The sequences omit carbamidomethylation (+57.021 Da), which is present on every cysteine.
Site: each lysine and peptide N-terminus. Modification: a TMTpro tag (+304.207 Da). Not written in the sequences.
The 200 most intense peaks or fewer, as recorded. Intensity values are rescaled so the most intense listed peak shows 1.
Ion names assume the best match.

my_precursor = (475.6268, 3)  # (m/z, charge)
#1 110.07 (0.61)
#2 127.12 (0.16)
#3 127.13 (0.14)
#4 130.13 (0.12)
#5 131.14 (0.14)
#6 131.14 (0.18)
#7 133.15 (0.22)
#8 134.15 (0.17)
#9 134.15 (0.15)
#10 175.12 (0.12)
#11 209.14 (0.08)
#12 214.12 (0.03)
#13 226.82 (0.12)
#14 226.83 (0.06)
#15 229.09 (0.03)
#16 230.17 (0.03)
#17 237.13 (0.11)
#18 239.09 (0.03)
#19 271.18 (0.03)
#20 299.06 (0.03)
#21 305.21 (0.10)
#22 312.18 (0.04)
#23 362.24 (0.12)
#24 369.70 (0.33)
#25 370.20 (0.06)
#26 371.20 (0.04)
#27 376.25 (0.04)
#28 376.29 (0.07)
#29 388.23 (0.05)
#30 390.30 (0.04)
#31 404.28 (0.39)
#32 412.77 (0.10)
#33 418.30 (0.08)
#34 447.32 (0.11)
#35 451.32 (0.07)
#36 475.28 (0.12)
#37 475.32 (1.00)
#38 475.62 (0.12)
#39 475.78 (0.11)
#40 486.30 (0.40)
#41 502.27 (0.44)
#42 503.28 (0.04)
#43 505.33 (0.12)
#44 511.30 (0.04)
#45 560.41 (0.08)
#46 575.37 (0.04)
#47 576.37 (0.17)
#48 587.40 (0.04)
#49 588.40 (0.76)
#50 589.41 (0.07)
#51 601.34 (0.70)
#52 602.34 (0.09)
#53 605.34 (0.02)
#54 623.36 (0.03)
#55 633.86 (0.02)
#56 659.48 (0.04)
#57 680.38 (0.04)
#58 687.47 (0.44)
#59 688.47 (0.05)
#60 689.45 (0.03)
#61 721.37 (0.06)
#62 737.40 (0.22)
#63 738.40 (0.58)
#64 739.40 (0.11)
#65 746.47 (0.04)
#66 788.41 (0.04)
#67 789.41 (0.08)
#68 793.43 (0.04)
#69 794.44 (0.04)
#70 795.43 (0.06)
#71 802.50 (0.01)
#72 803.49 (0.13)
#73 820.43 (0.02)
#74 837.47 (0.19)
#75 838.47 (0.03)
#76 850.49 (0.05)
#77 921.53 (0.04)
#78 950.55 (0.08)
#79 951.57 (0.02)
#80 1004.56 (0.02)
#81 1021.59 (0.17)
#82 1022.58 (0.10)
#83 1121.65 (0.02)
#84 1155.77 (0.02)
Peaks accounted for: 110.07 = immonium H, 127.12 = tag reporter, 127.13 = tag reporter, 130.13 = tag reporter, 131.14 = tag reporter, 131.14 = tag reporter, 133.15 = tag reporter, 134.15 = tag reporter, 134.15 = tag reporter, 175.12 = y1, 209.14 = int. VH-CO, 214.12 = int. VN, 229.09 = int. NN, 237.13 = int. VH, 305.21 = whole tag, 369.70 = y6²⁺, 370.20 = y6²⁺+i, 376.29 = a1, 388.23 = y3, 404.28 = b1, 412.77 = b5²⁺, 447.32 = a2, 475.62 = precursor³⁺, 502.27 = y4, 503.28 = y4+i, 511.30 = y9²⁺, 560.41 = a3, 588.40 = b3, 589.41 = b3+i, 601.34 = y5, 602.34 = y5+i, 659.48 = a4, 687.47 = b4, 688.47 = b4+i, 721.37 = y6-NH3, 738.40 = y6, 739.40 = y6+i, 820.43 = y7-NH3, 837.47 = y7, 838.47 = y7+i, 950.55 = y8, 1004.56 = y9-NH3, 1021.59 = y9
Match: VAIVHVNNVR
Certainty: 99%
Modified residues: only the fixed ones
Calculated mass: 1423.8584 Da
Share of listed intensity explained: 67%
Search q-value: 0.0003
Protein: CheW2 protein (cheW2, Q6MJF0)
Location: 80-89
Species: Bdellovibrio bacteriovorus
Precursor neutral mass: 1423.859 Da

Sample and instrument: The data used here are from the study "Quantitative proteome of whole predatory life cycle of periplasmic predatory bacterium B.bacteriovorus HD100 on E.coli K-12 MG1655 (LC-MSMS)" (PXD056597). The biological material was derived from Bdellovibrio bacteriovorus HD100. Conditions of this sample: strain: HD100 and K-12 MG1655; material: cell pellet; genotype: wild type; medium: Ca/HEPES buffer. Digestion was done with trypsin. Note that the instrument was Orbitrap Fusion Lumos.